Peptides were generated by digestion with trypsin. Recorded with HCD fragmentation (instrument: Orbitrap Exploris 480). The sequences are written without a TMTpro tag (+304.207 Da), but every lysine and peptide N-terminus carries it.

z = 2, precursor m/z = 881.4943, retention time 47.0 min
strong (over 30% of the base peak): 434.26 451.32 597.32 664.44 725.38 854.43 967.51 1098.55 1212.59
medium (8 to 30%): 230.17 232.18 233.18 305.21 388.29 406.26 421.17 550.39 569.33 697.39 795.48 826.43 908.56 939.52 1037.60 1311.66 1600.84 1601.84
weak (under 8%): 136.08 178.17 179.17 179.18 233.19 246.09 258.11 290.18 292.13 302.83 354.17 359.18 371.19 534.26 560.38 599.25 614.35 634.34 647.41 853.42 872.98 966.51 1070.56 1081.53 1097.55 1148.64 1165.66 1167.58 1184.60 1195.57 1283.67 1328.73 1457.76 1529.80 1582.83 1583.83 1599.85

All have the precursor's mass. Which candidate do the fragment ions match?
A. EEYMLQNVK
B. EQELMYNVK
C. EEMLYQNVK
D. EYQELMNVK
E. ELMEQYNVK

Answer: D
Number of matched b and y ions: 8 for A, 8 for B, 8 for C, 16 for D and 8 for E.

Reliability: 99%
Annotation:
mz,ion
854.43,b4
967.51,b5
434.26,b1
451.32,y1
1212.59,b7
725.38,b3
1098.55,b6
597.32,b2
664.44,y3
795.48,y4
550.39,y2
305.21,tag ion
826.43,a4
908.56,y5
406.26,a1
1311.66,b8
939.52,a5
697.39,a3
569.33,a2
1037.60,y6
421.17,internal-YQE
292.13,internal-YQ
1328.73,y8
1184.60,a7
1165.66,y7
1070.56,a6
258.11,internal-QE
872.98,precursor-17(2+)
1148.64,y7-17
359.18,internal-LMN
246.09,internal-MN
136.08,Y immonium
534.26,internal-YQEL
371.19,internal-QEL
1195.57,b7-17
1081.53,b6-17
647.41,y3-17
1283.67,a8